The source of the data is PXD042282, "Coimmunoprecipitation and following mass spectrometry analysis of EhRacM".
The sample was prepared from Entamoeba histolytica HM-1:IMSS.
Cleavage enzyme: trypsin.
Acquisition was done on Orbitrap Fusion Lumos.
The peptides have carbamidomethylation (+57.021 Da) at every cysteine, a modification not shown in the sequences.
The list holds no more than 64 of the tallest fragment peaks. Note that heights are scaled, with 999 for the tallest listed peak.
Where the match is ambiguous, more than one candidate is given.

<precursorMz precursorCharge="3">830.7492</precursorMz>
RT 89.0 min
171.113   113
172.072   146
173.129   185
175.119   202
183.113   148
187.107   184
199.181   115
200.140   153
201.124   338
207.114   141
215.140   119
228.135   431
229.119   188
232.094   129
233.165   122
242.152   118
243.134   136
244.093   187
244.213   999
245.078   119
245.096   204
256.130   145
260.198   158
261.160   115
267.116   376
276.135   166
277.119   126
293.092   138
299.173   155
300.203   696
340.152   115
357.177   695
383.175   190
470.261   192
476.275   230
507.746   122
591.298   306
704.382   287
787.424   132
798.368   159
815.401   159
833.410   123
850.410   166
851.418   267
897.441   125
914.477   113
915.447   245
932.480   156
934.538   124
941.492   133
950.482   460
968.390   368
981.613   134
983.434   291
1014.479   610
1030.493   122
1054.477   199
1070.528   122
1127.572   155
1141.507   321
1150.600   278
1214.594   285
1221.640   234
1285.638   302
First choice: LNELFESVSSVASLYM(ox)IDSELK (0.99)
PTMs: oxidation on M16 | Monoisotopic mass: 2489.2247 Da | Precursor mass error: +0.4 ppm | Intensity explained: 43% | Bond coverage: 14 of 21 | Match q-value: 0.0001 | Observed mass: 2489.226 Da | Order not fixed by the main ion series: L1-N2, F5-S7, S9-V11, S19-E20, L21-K22
Annotation:
a2: 200.14
b2: 228.14
y2: 260.20
b3-NH3: 340.15
b3: 357.18
b4: 470.26
y4: 476.28
y8^2+: 507.75
y5: 591.30
y6: 704.38
y7-CH4SO: 787.42
b7-H2O: 815.40
b7: 833.41
y7: 851.42
b8-H2O: 914.48
b8-NH3: 915.45
b8: 932.48
y8-CH4SO: 950.48
y8: 1014.48
y9: 1127.57
y10-CH4SO: 1150.60
y10: 1214.59
y11-CH4SO: 1221.64
y11: 1285.64
Probable co-eluting peptide: QAVIIGYFSDASVSAGQNSDATYK, charge 3, m/z 831.40; its peaks: b3 299.17, y7 798.37, y10 1054.48, y11 1141.51